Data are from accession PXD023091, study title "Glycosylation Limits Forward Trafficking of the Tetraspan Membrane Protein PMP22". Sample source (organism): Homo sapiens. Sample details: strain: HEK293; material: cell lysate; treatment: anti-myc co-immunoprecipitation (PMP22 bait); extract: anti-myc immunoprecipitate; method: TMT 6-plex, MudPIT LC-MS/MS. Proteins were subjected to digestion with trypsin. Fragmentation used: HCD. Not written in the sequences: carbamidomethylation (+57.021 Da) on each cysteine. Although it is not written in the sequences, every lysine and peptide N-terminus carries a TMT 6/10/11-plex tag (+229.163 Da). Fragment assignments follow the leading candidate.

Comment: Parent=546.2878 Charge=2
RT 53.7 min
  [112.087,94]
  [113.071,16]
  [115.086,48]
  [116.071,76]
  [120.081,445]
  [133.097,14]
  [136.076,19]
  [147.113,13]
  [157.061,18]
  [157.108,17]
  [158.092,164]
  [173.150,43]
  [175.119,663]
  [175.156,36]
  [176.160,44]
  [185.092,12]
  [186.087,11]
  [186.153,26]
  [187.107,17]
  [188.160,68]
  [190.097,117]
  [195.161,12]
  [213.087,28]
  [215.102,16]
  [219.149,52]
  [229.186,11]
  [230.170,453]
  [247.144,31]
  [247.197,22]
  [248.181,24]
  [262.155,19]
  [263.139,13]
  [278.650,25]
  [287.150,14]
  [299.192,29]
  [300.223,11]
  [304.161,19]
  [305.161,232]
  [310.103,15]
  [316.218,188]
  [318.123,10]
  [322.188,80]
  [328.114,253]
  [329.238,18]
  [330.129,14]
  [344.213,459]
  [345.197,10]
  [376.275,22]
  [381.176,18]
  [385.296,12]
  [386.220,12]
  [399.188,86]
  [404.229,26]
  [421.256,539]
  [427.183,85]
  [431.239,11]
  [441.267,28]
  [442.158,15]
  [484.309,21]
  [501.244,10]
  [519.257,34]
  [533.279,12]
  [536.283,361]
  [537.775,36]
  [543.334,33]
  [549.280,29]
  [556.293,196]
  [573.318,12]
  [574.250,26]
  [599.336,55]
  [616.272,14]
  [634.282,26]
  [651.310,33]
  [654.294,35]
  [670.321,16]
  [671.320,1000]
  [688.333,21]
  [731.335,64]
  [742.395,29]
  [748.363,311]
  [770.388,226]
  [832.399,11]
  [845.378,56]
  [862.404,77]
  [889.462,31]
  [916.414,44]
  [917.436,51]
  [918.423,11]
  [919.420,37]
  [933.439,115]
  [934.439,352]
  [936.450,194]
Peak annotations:
- y1+, 175.119
- y2+, 322.188
- y3+, 421.256
- y4+, 536.283
- y5+, 651.310
- y6+, 748.363
- b1+, 344.213
- b2+, 441.267
- b3+, 556.293
- b4+, 671.320
- b5+, 770.388
- y1-H2O+, 157.108
- y1-NH3+, 158.092
- y2-NH3+, 305.161
- y3-NH3+, 404.229
- y4-NH3+, 519.257
- y5-NH3+, 634.282
- y6-NH3+, 731.335
- b4-NH3+, 654.294
- a1+, 316.218
- a5+, 742.395
- precursor-NH3++, 537.775
- int PD-CO, 185.092
- int DV-CO, 187.107
- int PD, 213.087
- int DV, 215.102
- int VF-CO, 219.149
- int VF, 247.144
- int PDD, 328.114
- int DDV, 330.129
- int PDDV, 427.183
- int PDDVF, 574.250
- immonium R-NH3, 112.087
- immonium F, 120.081
- whole tag, 230.170
Putative IDs: {"NPDDVFR": 0.99}
Mods: only the fixed ones; Formula: C45[13C]4H75N12[15N]O15; Calculated mass: 1090.5610 Da; Error: +0.0 ppm; Share of listed intensity explained: 74%; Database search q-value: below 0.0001; Neutral mass: 1090.561 Da; Order taken from the database: none